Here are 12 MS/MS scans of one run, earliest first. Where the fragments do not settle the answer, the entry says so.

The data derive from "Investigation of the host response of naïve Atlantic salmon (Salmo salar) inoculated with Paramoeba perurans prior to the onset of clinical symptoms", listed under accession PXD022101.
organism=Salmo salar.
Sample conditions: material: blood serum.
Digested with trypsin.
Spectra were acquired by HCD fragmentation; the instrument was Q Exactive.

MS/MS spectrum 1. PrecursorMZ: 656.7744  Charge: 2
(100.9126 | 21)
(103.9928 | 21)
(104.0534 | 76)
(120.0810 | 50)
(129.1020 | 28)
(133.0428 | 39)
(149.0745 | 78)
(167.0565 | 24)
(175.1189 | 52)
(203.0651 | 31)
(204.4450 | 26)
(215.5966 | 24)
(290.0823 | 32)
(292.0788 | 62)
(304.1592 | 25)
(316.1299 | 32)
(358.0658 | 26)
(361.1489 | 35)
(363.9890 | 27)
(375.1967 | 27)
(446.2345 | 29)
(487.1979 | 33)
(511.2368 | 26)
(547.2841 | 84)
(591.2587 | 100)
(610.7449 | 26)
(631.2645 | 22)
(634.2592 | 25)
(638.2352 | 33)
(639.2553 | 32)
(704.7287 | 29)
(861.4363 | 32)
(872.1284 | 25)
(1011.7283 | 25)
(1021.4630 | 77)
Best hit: MC(cam)C(cam)EK(cam)TAAER
Reliability: 0.70
Other contenders: MC(cam)C(cam)E(cam)KTAAER (confidence 0.05); anything else (confidence 0.25)
The doubt is over which residue is modified.
Assignments for the first candidate: immonium M = 104.0534 | immonium C(cam) = 133.0428 | y(1) = 175.1189 | b(2) = 292.0788 | y(2) = 304.1592 | y(3) = 375.1967 | y(4) = 446.2345 | y(8)²⁺ = 511.2368 | y(5) = 547.2841 | y(9)²⁺ = 591.2587 | y(7) = 861.4363 | y(8) = 1021.4630

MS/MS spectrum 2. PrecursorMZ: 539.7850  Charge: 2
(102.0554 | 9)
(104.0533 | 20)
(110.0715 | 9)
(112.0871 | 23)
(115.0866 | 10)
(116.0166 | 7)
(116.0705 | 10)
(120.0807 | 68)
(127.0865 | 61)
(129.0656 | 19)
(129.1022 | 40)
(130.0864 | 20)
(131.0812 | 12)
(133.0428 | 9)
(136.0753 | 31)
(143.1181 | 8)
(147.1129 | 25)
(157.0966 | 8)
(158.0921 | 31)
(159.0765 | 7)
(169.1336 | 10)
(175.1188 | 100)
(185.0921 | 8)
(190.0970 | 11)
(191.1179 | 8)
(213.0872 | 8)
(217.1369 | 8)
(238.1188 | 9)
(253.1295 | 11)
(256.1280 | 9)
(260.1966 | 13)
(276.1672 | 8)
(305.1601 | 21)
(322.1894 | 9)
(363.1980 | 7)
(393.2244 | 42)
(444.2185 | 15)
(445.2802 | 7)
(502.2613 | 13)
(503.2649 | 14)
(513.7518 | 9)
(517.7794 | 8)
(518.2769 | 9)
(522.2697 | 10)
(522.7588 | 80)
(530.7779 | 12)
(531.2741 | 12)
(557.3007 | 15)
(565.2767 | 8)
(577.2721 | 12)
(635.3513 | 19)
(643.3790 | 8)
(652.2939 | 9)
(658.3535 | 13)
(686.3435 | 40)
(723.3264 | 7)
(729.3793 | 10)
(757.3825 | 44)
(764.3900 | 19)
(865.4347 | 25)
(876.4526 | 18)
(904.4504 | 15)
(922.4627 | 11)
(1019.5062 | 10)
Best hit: RTE(cam)LEAFR
Reliability: 0.45
Other contenders: (cam)-RTELEAFR (confidence 0.25); anything else (confidence 0.30)
The doubt is over which residue is modified.
Assignments for the first candidate: immonium E = 102.0554 | immonium R-NH3 = 112.0871 | immonium F = 120.0807 | y(1)-NH3 = 158.0921 | y(1) = 175.1188 | y(2)-NH3 = 305.1601 | y(2) = 322.1894 | y(3) = 393.2244 | b(3) = 444.2185 | y(4) = 522.2697 | precursor-H2O²⁺ = 530.7779 | precursor-NH3²⁺ = 531.2741 | b(4) = 557.3007 | y(5) = 635.3513 | a(5) = 658.3535 | b(5) = 686.3435 | b(6) = 757.3825 | a(7) = 876.4526 | b(7) = 904.4504 | y(7) = 922.4627

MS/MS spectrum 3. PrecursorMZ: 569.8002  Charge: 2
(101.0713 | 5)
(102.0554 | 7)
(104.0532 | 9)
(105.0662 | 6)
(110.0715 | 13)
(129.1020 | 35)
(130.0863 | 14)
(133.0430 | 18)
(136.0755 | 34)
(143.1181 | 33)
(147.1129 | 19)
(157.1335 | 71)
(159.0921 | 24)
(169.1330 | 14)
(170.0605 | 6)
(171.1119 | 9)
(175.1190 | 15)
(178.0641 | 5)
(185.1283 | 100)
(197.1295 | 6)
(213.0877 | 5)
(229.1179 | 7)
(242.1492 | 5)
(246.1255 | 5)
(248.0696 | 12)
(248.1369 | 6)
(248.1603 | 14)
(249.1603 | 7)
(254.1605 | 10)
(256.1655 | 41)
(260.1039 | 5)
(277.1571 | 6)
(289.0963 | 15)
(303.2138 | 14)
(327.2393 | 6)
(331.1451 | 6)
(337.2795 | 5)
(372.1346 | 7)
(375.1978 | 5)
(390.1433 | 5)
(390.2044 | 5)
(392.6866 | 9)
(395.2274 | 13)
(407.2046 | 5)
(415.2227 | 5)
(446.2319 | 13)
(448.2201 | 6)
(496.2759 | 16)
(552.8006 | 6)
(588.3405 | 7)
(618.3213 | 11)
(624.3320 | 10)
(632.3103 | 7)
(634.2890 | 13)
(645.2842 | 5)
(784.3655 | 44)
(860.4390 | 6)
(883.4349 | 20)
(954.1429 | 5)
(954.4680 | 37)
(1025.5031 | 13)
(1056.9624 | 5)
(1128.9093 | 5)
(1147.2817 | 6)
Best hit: IAAVC(cam)QTFTK
Reliability: 0.99
Other contenders: none close
Formula: C50H83N13O15S
Monoisotopic mass: 1137.5852 Da
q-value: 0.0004
Termini: one end was not made by the enzyme
Assignments: immonium Q = 101.0713 | y(1)-H2O = 129.1020 | y(1)-NH3 = 130.0863 | immonium C(cam) = 133.0430 | int AV-CO = 143.1181 | y(1) = 147.1129 | a(2) = 157.1335 | int AV = 171.1119 | b(2) = 185.1283 | int AAV = 242.1492 | y(2) = 248.1603 | b(3) = 256.1655 | int VC(cam) = 260.1039 | int C(cam)Q = 289.0963 | int AVC(cam) = 331.1451 | int C(cam)QT-H2O = 372.1346 | int C(cam)QT = 390.1433 | y(6)²⁺ = 392.6866 | y(3) = 395.2274 | y(4) = 496.2759 | y(5) = 624.3320 | y(6) = 784.3655 | y(7) = 883.4349 | y(8) = 954.4680 | y(9) = 1025.5031

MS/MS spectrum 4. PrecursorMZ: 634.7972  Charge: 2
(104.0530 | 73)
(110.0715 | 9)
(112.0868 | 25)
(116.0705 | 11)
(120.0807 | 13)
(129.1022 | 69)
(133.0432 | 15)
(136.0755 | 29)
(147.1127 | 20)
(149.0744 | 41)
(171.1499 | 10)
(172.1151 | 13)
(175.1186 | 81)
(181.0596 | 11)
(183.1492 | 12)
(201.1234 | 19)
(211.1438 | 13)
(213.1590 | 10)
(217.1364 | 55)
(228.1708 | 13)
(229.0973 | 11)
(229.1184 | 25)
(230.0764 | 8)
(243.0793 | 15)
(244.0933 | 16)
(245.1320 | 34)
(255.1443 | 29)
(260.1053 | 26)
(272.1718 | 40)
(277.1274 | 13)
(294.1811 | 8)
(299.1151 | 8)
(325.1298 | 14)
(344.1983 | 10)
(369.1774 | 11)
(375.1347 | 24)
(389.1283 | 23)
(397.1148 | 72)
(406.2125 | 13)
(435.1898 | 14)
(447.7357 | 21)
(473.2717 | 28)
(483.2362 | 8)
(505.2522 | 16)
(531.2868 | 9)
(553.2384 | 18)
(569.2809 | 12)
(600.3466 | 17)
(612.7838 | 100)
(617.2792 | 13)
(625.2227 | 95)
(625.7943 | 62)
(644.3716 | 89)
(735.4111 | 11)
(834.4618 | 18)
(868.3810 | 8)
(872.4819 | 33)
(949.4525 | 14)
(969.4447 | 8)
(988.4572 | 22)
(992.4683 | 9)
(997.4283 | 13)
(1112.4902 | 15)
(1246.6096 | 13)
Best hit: MQDIDLSATPR with a sodium ion in place of a proton (+21.982 Da) (unlocalised)
Reliability: 0.90
Other contenders: none close
Assignments: immonium M = 104.0530 | immonium R-NH3 = 112.0868 | y(1) = 175.1186 | int LS = 201.1234 | int ID = 229.1184 | b(2)-NH3 = 243.0793 | y(2)-NH3 = 255.1443 | b(2) = 260.1053 | y(2) = 272.1718 | b(3) = 397.1148 | y(9)²⁺ = 505.2522 | y(5) = 531.2868 | y(10)²⁺ = 569.2809 | b(5) = 625.2227 | precursor-H2O²⁺ = 625.7943 | y(6) = 644.3716 | y(8) = 872.4819 | y(9)-NH3 = 992.4683 | b(9) = 997.4283

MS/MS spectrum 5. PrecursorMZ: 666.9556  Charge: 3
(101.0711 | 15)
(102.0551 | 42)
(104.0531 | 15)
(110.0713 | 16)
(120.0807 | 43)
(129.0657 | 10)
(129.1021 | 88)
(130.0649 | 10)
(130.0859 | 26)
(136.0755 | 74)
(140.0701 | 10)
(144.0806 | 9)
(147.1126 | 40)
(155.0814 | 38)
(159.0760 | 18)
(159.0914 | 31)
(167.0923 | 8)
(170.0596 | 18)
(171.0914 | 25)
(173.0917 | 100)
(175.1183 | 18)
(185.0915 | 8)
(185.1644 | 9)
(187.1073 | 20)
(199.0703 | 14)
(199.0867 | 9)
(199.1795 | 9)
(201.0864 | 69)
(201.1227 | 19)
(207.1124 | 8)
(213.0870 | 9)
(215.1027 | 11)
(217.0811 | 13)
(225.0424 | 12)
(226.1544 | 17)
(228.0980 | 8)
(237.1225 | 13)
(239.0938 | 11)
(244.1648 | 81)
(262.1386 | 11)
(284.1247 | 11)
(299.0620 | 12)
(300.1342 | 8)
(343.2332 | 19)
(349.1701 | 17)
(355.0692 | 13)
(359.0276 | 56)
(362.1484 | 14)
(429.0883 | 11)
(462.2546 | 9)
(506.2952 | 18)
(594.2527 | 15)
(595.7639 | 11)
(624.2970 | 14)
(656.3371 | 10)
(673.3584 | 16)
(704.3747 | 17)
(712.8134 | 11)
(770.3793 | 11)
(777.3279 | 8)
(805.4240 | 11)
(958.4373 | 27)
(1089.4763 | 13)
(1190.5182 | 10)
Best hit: AETGSESFTMGMNH(cam)LSDK
Reliability: 0.90
Other contenders: none close
Formula: C81H127N23O32S2
Monoisotopic mass: 1997.8459 Da
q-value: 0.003
Assignments: immonium E = 102.0551 | immonium M = 104.0531 | immonium H = 110.0713 | immonium F = 120.0807 | y(1)-H2O = 129.1021 | y(1)-NH3 = 130.0859 | y(1) = 147.1126 | a(2) = 173.0917 | b(2) = 201.0864 | y(2) = 262.1386 | b(3)-H2O = 284.1247 | y(3) = 349.1701 | y(4) = 462.2546 | y(10)²⁺ = 595.7639 | y(5) = 656.3371 | y(12)²⁺ = 712.8134 | y(6) = 770.3793 | y(13)²⁺ = 777.3279 | y(8) = 958.4373 | y(9) = 1089.4763 | y(10) = 1190.5182

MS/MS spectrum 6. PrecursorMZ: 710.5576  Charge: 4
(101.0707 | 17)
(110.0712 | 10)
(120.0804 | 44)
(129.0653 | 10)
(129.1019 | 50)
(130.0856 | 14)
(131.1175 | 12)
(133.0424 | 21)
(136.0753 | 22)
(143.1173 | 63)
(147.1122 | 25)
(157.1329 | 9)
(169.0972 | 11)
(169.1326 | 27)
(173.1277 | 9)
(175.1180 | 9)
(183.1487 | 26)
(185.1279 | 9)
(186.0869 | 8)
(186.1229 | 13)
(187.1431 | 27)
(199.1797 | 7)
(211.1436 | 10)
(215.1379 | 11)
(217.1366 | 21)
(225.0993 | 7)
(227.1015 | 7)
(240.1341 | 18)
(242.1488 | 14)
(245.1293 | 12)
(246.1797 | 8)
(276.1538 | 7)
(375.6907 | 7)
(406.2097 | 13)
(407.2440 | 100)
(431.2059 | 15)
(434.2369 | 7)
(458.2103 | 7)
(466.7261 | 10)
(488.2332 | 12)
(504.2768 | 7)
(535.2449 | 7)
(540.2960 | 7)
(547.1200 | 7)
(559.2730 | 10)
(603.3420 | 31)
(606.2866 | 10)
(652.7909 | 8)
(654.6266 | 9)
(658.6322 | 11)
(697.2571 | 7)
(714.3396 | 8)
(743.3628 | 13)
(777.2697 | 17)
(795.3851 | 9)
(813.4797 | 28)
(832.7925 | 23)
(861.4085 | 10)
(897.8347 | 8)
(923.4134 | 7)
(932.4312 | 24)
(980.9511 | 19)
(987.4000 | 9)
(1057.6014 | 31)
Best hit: FAK(cam)EAEQALLQC(cam)C(cam)DMEDHAEC(cam)VK
Reliability: 0.50
Other contenders: (cam)-FAKEAEQALLQC(cam)C(cam)DMEDHAEC(cam)VK (confidence 0.15); anything else (confidence 0.35)
The doubt is over which residue is modified.
Assignments for the first candidate: immonium Q = 101.0707 | immonium H = 110.0712 | immonium F = 120.0804 | y(1)-H2O = 129.1019 | y(1)-NH3 = 130.0856 | immonium C(cam) = 133.0424 | y(1) = 147.1122 | y(2) = 246.1797 | y(3) = 406.2097 | b(7)²⁺ = 431.2059 | b(8)-NH3²⁺ = 458.2103 | b(8)²⁺ = 466.7261 | y(4) = 535.2449 | y(5) = 606.2866 | y(11)²⁺ = 697.2571 | y(6) = 743.3628 | y(12)²⁺ = 777.2697 | y(13)-NH3²⁺ = 832.7925 | b(7) = 861.4085 | y(14)²⁺ = 897.8347 | b(8) = 932.4312 | y(8) = 987.4000

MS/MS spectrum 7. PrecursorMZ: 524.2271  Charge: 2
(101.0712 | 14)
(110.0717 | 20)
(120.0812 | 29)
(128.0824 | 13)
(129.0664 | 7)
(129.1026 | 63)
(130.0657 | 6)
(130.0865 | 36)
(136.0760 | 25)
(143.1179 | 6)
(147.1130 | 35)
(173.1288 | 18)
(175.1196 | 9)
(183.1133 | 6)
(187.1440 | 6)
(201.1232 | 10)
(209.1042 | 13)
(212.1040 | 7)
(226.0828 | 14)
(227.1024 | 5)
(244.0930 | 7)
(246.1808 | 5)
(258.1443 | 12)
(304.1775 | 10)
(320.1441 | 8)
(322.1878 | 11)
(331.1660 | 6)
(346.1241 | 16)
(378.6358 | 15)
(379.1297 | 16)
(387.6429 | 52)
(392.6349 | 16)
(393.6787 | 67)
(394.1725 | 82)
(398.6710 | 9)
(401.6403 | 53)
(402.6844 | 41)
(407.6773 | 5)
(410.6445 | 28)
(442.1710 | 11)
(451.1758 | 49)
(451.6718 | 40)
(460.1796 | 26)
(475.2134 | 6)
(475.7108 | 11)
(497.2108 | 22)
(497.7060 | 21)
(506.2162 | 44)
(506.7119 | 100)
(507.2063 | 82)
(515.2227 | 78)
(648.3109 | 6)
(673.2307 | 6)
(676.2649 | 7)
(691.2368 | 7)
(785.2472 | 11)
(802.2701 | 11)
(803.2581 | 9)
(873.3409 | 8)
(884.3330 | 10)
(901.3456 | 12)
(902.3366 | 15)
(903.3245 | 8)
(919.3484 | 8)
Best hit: unknown

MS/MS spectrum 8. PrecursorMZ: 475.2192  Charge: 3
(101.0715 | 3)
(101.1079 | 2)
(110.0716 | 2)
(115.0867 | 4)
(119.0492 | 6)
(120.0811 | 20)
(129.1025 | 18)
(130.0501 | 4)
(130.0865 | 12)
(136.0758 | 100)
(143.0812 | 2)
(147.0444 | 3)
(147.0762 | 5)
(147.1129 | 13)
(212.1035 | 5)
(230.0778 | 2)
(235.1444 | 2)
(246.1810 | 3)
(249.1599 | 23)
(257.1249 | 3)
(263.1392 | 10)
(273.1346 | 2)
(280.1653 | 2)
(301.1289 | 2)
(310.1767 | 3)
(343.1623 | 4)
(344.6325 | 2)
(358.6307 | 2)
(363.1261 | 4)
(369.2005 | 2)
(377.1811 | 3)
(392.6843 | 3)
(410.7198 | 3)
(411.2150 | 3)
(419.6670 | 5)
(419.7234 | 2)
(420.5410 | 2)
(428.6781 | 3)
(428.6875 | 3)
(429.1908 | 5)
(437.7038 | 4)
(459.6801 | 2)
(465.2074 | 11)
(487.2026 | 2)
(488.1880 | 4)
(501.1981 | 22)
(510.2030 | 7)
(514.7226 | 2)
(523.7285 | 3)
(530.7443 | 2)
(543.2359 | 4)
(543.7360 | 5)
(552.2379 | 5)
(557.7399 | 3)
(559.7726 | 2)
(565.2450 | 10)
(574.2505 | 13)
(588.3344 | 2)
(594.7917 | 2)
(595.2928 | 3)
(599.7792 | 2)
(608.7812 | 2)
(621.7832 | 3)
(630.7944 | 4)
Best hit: YITGDQLGDLYK, carrying a calcium ion in place of two protons (+37.947 Da) at an undetermined site
Reliability: 0.40
Other contenders: anything else (confidence 0.60)
Assignments: immonium Q = 101.0715 | immonium K = 101.1079 | y(1)-H2O = 129.1025 | y(1)-NH3 = 130.0865 | immonium Y = 136.0758 | y(2)-NH3²⁺ = 147.0762 | y(1) = 147.1129 | a(2) = 249.1599 | y(2) = 310.1767 | y(9)-H2O²⁺ = 514.7226 | y(9)²⁺ = 523.7285 | y(10)-H2O²⁺ = 565.2450 | y(10)²⁺ = 574.2505 | y(11)-H2O²⁺ = 621.7832 | y(11)²⁺ = 630.7944

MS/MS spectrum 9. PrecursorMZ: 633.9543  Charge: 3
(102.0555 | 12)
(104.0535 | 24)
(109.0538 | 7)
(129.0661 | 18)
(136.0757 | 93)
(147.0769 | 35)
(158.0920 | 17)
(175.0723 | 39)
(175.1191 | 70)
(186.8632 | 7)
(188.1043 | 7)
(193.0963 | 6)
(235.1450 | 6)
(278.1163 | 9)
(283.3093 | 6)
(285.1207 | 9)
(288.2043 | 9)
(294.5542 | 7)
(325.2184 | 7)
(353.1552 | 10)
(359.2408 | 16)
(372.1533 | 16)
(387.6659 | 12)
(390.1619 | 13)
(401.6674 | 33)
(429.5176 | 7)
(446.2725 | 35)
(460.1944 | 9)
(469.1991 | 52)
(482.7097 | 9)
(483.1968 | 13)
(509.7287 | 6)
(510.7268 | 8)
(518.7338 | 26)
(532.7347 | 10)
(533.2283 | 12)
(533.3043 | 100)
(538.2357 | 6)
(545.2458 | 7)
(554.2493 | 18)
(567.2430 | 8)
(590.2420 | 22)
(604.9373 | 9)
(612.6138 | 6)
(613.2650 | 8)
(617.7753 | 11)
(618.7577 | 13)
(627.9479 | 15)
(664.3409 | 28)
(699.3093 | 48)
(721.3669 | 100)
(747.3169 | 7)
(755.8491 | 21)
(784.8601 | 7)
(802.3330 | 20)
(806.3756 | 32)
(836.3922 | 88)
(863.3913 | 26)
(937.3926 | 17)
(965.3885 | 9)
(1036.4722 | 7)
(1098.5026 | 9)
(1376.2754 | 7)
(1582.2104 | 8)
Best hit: none found

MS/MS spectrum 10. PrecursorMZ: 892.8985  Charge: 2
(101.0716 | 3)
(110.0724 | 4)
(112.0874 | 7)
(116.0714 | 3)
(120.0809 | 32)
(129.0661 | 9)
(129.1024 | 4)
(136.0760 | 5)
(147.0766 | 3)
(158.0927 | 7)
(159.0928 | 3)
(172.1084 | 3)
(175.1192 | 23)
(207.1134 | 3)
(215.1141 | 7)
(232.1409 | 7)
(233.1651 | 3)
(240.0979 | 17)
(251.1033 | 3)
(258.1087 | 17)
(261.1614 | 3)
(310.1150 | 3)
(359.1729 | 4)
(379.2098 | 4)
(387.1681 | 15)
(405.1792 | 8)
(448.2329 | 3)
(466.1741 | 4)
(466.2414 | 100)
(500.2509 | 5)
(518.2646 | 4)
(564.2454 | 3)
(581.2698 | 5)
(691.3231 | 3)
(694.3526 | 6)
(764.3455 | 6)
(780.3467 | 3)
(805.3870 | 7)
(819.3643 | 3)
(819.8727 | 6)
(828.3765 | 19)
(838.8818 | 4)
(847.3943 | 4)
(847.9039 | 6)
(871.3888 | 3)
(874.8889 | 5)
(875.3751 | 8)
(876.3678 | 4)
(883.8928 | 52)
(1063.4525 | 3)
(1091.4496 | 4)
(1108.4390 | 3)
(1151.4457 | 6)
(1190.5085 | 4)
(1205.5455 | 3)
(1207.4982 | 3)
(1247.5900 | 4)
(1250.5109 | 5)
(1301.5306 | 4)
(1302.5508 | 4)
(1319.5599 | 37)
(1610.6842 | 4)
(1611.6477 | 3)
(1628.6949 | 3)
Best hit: EQFLVYC(cam)EIDSFGR, carrying a sodium ion in place of a proton (+21.982 Da) at an undetermined site
Reliability: 0.90
Other contenders: none close
Assignments: immonium Q = 101.0716 | immonium R-NH3 = 112.0874 | immonium F = 120.0809 | immonium Y = 136.0760 | y(1)-NH3 = 158.0927 | y(1) = 175.1192 | y(2)-NH3 = 215.1141 | y(2) = 232.1409 | int FL-CO = 233.1651 | b(2)-H2O = 240.0979 | b(2) = 258.1087 | int FL = 261.1614 | y(3) = 379.2098 | b(3)-H2O = 387.1681 | b(3) = 405.1792 | y(4)-H2O = 448.2329 | y(4) = 466.2414 | b(4)-H2O = 500.2509 | b(4) = 518.2646 | y(5)-NH3 = 564.2454 | y(5) = 581.2698 | y(6) = 694.3526 | y(12)²⁺ = 764.3455 | y(13)-NH3²⁺ = 819.8727 | y(13)²⁺ = 828.3765 | precursor-H2O²⁺ = 883.8928 | a(8) = 1063.4525 | b(8) = 1091.4496 | y(9)-NH3 = 1151.4457 | y(10)-NH3 = 1250.5109 | b(10) = 1319.5599 | b(13) = 1610.6842

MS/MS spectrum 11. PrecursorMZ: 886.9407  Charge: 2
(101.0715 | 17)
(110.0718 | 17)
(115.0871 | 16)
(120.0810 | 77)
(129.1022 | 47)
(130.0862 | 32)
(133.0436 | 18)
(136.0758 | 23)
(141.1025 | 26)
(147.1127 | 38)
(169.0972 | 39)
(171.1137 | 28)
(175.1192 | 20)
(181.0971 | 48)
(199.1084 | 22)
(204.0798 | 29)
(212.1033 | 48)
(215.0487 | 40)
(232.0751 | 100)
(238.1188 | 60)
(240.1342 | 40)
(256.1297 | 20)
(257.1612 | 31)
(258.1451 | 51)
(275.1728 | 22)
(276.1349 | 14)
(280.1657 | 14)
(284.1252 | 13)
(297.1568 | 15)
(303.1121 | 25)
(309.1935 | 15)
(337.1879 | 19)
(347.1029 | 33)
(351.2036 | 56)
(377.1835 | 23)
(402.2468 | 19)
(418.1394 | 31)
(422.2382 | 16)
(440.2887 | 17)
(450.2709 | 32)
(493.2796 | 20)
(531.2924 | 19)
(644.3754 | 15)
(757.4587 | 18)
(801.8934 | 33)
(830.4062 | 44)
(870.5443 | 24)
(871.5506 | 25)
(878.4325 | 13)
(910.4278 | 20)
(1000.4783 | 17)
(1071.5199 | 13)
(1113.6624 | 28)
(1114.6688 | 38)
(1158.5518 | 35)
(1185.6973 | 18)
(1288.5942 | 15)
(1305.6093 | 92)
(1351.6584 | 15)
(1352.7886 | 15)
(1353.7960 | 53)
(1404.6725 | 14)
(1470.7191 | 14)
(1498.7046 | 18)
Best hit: LGPTVFSADIQEAFQK, carrying a sodium ion in place of a proton (+21.982 Da) at an undetermined site
Reliability: 0.90
Other contenders: none close
Assignments: immonium Q = 101.0715 | immonium F = 120.0810 | y(1)-H2O = 129.1022 | y(1)-NH3 = 130.0862 | y(1) = 147.1127 | b(2) = 171.1137 | int GPT-H2O = 238.1188 | int GPT = 256.1297 | y(2)-H2O = 257.1612 | y(2)-NH3 = 258.1451 | y(2) = 275.1728 | b(4)-H2O = 351.2036 | y(3) = 422.2382 | b(5)-H2O = 450.2709 | y(4) = 493.2796 | y(14)²⁺ = 801.8934 | y(15)²⁺ = 830.4062 | precursor-NH3²⁺ = 878.4325 | b(9) = 910.4278 | y(8) = 1000.4783 | y(9) = 1071.5199 | y(10) = 1158.5518 | y(11)-NH3 = 1288.5942 | y(11) = 1305.6093 | b(13) = 1351.6584 | y(12) = 1404.6725 | b(14) = 1498.7046

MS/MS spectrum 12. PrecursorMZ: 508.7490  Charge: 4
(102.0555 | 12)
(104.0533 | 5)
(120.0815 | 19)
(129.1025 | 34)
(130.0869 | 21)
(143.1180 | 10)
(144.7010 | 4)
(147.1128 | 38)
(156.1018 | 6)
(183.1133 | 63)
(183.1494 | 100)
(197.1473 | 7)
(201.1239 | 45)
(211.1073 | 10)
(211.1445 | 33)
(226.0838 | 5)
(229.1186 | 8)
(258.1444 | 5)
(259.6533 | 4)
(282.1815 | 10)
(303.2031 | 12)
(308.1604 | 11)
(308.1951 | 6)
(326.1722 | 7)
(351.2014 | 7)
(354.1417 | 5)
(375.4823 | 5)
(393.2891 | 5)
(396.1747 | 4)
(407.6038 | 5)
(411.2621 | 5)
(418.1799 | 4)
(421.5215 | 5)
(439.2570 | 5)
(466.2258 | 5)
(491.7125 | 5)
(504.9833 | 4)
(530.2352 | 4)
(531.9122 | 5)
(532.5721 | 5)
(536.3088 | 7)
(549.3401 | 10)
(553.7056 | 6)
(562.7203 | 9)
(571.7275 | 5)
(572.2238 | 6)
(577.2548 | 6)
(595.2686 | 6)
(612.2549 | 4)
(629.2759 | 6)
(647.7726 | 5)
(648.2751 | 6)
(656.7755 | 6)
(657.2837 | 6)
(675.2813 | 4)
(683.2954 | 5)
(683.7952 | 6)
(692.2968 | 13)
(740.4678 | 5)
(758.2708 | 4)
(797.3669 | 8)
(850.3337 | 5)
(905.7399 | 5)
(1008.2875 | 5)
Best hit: EVPLPIAGIEAGMC(cam)GPDGVK with a sodium ion in place of a proton (+21.982 Da) (unlocalised)
Reliability: 0.90
Other contenders: none close
Assignments: a(1) = 102.0555 | immonium M = 104.0533 | y(1)-H2O = 129.1025 | y(1)-NH3 = 130.0869 | y(1) = 147.1128 | a(2) = 201.1239 | b(2)-H2O = 211.1073 | b(2) = 229.1186 | y(5)²⁺ = 258.1444 | int PIA = 282.1815 | y(3) = 303.2031 | b(3)-H2O = 308.1604 | int PLP = 308.1951 | b(3) = 326.1722 | a(4) = 411.2621 | b(4) = 439.2570 | b(5) = 536.3088 | int PLPIAG = 549.3401 | y(11)-H2O²⁺ = 562.7203 | y(11)²⁺ = 571.7275 | y(11)²⁺+i = 572.2238 | y(13)-H2O²⁺ = 647.7726 | y(13)-NH3²⁺ = 648.2751 | y(13)²⁺ = 656.7755 | y(14)-H2O²⁺ = 683.2954 | y(14)-NH3²⁺ = 683.7952 | y(14)²⁺ = 692.2968 | y(16)²⁺ = 797.3669